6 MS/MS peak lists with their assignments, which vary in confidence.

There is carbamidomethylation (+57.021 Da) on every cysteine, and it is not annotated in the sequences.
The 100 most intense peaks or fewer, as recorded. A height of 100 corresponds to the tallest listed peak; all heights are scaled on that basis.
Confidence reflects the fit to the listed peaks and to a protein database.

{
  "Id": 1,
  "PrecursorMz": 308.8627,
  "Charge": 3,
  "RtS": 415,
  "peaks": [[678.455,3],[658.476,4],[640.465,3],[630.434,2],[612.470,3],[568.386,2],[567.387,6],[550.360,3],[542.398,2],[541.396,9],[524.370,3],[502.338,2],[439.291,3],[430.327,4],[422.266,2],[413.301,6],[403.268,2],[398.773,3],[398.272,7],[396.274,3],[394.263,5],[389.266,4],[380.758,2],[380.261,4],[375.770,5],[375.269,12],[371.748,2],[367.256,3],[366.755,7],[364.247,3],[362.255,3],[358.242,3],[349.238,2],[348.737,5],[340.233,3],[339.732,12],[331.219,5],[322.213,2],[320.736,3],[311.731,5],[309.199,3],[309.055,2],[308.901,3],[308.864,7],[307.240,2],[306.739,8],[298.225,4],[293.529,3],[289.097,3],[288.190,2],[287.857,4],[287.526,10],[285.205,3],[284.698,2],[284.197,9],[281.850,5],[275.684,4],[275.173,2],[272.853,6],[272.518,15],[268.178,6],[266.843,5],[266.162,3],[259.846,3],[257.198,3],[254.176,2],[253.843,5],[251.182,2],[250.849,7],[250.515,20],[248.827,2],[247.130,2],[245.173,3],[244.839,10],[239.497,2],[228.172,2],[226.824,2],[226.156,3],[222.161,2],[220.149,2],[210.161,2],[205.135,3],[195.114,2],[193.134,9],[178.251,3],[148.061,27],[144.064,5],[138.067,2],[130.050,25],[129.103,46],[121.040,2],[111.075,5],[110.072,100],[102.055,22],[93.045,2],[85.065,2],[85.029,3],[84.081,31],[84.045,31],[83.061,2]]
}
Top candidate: HKRKKVE (confidence 99%)
Fragment annotation: 148.061 [y1 +E]; 247.130 [y2 +V]; 394.263 [y6++]; 266.162 [b2 +HK]; 422.266 [b3 +R]; 550.360 [b4 +K]; 275.684 [b4++]; 678.455 [b5 +K]; 339.732 [b5++]; 389.266 [b6++ +V]; 130.050 [y1-H2O]; 331.219 [b5-NH3++]; 380.261 [b6-H2O++]; 308.864 [precursor+++]; 413.301 [internal KRK]; 541.396 [internal KRKK]; 84.045 [immonium E-H2O]; 84.081 [immonium K-NH3]; 102.055 [immonium E]; 110.072 [immonium H]; 111.075 [immonium H isotope]; 309.199 [precursor+++ isotope]; 340.233 [b5++ isotope]; 542.398 [internal KRKK isotope]

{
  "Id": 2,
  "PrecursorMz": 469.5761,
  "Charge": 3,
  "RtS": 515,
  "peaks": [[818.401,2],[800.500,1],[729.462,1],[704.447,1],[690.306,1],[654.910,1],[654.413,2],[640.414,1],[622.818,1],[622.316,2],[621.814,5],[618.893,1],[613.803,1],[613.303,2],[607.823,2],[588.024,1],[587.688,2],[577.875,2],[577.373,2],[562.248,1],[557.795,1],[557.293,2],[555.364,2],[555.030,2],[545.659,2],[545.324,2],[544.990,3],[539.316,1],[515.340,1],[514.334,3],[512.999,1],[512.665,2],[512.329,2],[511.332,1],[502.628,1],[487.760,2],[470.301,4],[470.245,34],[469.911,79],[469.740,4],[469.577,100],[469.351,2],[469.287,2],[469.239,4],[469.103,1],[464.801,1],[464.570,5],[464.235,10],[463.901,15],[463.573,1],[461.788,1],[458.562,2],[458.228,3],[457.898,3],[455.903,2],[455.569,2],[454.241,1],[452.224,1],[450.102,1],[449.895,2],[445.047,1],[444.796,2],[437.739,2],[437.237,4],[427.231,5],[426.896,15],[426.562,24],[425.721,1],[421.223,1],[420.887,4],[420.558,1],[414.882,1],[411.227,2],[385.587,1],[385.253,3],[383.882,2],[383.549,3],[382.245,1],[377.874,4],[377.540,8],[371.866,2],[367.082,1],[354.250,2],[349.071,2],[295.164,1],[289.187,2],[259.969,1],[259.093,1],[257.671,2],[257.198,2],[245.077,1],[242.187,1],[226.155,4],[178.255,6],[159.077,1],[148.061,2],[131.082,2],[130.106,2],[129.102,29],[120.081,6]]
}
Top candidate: FERRKQEREE (confidence 99%)
Fragment annotation: 148.061 [y1 +E]; 562.248 [y4 +ERE]; 690.306 [y5 +Q]; 818.401 [y6 +K]; 377.540 [y8+++ +RR]; 295.164 [b4++]; 487.760 [b7++ +KQE]; 259.093 [y2-H2O]; 463.573 [precursor-H2O+++]; 463.901 [precursor-NH3+++]; 469.577 [precursor+++]; 120.081 [immonium F]; 377.874 [y8+++ isotope]; 464.235 [precursor-NH3+++ isotope]; 464.570 [precursor-NH3+++ 2nd isotope]; 469.911 [precursor+++ isotope]; 470.245 [precursor+++ 2nd isotope]

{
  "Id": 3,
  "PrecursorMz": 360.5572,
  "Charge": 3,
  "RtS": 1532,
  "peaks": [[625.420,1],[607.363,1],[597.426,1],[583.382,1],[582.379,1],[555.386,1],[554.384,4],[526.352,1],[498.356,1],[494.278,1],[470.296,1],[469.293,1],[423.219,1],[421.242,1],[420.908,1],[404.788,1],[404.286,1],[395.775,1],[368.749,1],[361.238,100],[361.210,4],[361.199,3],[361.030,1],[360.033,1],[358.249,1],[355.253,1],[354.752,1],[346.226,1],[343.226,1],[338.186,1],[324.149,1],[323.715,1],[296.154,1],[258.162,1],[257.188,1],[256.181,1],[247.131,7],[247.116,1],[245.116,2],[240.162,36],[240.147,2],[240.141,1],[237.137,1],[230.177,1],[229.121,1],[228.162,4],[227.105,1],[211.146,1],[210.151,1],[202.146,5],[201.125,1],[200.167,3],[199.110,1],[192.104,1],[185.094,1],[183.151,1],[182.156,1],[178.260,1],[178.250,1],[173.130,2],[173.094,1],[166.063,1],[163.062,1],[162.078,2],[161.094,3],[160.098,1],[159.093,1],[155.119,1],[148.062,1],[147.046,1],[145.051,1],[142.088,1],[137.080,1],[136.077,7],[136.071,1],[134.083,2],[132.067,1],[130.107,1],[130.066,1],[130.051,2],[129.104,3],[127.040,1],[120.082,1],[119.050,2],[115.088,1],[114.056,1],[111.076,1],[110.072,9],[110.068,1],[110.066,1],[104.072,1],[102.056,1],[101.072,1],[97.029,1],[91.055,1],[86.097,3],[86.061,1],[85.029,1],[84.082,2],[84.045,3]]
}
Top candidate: QRKIPLVPE (confidence 50%); something else (confidence 50%)
Fragment annotation: 148.062 [y1 +E]; 245.116 [y2 +P]; 526.352 [b4]; 368.749 [b6++ +PL]; 130.051 [y1-H2O]; 227.105 [y2-H2O]; 134.083 [b2-H2O++]; 101.072 [a1]; 84.045 [immonium E-H2O]; 84.082 [immonium K-NH3]; 86.097 [immonium L/I]; 102.056 [immonium E]

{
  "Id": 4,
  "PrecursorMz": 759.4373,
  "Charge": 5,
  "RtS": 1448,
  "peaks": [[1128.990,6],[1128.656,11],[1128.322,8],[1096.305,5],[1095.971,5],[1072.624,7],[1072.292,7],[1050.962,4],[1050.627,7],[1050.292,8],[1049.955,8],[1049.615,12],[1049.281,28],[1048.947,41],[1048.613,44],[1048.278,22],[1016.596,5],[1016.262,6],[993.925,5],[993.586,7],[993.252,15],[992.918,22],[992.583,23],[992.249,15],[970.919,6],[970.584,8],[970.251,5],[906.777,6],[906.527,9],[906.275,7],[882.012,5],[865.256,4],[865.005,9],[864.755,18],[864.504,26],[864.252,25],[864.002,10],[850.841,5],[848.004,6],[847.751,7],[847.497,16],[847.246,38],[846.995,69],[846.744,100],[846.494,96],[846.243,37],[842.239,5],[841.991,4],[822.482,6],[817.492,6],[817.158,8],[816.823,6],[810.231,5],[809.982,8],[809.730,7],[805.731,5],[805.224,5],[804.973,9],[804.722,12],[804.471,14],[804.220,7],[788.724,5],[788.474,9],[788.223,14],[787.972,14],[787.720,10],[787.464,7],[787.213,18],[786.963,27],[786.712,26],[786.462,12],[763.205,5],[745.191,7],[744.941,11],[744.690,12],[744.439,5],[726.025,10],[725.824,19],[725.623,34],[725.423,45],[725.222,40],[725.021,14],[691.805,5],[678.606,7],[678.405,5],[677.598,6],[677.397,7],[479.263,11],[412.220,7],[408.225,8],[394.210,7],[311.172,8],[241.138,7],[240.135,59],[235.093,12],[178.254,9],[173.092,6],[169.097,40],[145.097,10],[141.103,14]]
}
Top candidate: TAPAAPAAPAPAEKTPVKKKARKSAGAAKRKASGPPVSE (confidence 90%)
Fragment annotation: 235.093 [y2 +SE]; 816.823 [y24+++]; 992.249 [y29+++]; 1048.278 [y31+++ +PA]; 725.021 [y37^5]; 173.092 [b2 +TA]; 412.220 [b5 +PAA]; 394.210 [b5-H2O]; 145.097 [a2]; 725.222 [y37^5 isotope]; 725.423 [y37^5 2nd isotope]; 725.623 [y37^5 3rd isotope]; 817.158 [y24+++ isotope]; 817.492 [y24+++ 2nd isotope]; 992.583 [y29+++ isotope]; 992.918 [y29+++ 2nd isotope]; 993.252 [y29+++ 3rd isotope]; 1048.613 [y31+++ isotope]; 1048.947 [y31+++ 2nd isotope]; 1049.281 [y31+++ 3rd isotope]

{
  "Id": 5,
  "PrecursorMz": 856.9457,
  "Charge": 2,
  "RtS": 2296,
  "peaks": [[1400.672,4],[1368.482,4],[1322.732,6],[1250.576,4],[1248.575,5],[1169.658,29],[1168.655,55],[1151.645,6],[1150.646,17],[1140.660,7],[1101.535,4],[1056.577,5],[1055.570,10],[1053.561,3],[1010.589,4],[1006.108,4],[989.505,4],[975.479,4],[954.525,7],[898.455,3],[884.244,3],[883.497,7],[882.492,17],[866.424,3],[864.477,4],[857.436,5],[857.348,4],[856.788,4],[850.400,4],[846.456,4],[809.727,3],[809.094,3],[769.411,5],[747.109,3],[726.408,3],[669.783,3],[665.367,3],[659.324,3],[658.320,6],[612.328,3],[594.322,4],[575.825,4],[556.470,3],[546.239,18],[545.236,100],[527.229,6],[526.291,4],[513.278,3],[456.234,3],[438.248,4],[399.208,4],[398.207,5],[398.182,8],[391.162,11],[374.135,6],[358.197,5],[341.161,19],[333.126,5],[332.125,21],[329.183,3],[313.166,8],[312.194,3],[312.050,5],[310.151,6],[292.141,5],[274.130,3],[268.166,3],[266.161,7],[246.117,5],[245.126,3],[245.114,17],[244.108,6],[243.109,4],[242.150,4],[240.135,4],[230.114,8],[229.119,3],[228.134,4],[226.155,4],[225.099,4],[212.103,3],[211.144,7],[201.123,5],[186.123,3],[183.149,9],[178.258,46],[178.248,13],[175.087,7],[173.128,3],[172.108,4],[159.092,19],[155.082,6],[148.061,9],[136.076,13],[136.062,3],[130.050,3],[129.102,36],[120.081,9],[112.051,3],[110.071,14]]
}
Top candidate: ASKPKDVDLTLPGWGE (confidence 90%)
Fragment annotation: 148.061 [y1 +E]; 391.162 [y3 +WG]; 545.236 [y5 +PG]; 658.320 [y6 +L]; 726.408 [b7]; 954.525 [b9 +DL]; 1055.570 [b10 +T]; 1168.655 [b11 +L]; 1322.732 [b13 +PG]; 130.050 [y1-H2O]; 527.229 [y5-H2O]; 1150.646 [b11-H2O]; 575.825 [b11-H2O++]; 1140.660 [a11]; 268.166 [internal LPG]; 312.194 [internal TLP]; 341.161 [internal PGW]; 398.182 [internal PGWG]; 159.092 [immonium W]; 546.239 [y5 isotope]; 659.324 [y6 isotope]; 1056.577 [b10 isotope]; 1151.645 [b11-H2O isotope]; 1169.658 [b11 isotope]

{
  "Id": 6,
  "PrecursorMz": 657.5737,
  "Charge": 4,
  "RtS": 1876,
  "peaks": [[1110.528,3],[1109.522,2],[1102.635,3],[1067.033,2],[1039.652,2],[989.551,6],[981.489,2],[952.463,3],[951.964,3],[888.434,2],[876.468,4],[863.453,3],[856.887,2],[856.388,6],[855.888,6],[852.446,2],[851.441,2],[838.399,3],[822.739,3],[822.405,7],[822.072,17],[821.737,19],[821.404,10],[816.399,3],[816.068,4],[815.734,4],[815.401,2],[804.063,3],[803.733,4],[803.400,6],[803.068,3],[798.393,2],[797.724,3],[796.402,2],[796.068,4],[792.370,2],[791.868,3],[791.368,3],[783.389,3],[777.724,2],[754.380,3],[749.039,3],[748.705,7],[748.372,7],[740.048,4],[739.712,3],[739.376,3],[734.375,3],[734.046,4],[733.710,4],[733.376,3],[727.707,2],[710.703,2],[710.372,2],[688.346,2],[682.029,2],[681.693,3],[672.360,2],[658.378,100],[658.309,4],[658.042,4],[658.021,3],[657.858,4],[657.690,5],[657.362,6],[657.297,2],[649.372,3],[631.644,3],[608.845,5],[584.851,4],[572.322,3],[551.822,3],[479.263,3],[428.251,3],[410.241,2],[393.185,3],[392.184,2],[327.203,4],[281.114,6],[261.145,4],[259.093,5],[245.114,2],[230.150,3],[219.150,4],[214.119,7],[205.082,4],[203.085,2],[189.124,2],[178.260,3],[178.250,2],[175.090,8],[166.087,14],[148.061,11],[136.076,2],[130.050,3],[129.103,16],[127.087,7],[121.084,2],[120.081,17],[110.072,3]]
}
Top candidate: AMQTKQVSNIGRKDYLAHSSMDF (confidence 90%)
Fragment annotation: 166.087 [y1 +F]; 281.114 [y2 +D]; 203.085 [b2 +AM]; 688.346 [b6]; 710.372 [b19+++]; 739.376 [b20+++ +S]; 821.404 [b22+++ +MD]; 175.090 [a2]; 392.184 [internal DYL]; 110.072 [immonium H]; 120.081 [immonium F]; 136.076 [immonium Y]; 121.084 [immonium F isotope]; 710.703 [b19+++ isotope]; 739.712 [b20+++ isotope]; 740.048 [b20+++ 2nd isotope]; 821.737 [b22+++ isotope]; 822.072 [b22+++ 2nd isotope]; 822.405 [b22+++ 3rd isotope]

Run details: organism=Homo sapiens. Sample details: material: cell lysate affinity pull-down; extract: anti-HA pull-down. Digestion enzyme: Glu-C. Instrument: Orbitrap Fusion Lumos; fragmentation: HCD.